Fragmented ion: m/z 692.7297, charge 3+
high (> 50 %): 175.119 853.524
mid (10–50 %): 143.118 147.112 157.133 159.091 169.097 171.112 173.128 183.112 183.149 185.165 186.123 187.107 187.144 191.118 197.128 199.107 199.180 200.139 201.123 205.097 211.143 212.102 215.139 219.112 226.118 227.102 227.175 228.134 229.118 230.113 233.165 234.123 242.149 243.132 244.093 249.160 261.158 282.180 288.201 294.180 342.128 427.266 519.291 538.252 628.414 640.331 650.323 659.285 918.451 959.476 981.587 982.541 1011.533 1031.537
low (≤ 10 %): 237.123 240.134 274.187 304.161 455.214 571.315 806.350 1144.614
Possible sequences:
* (cam)-LKPEDITQIQPQQLVLR (0.40)
Neutral mass: 2075.167 Da
Fragment ions:
  175.119 y1
  288.201 y2
  628.414 y5
  853.524 y7
  427.266 y7++
  981.587 y8
  171.112 b1
  640.331 b5
  282.180 b2-NH3
  143.118 a1
  342.128 internal PED
  455.214 internal PEDI

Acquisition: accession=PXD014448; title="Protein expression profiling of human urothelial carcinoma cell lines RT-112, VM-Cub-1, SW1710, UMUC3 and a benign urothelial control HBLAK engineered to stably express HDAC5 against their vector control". The sample under study is from Homo sapiens. The sample: strain: UM-UC-3; material: cultured cells; genotype: empty vector control; health: urothelial carcinoma; medium: DMEM GlutaMAX with 10% fetal calf serum. The peptides come from proteins digested with trypsin. The fragmentation method was HCD, and the measurements were made on Q Exactive.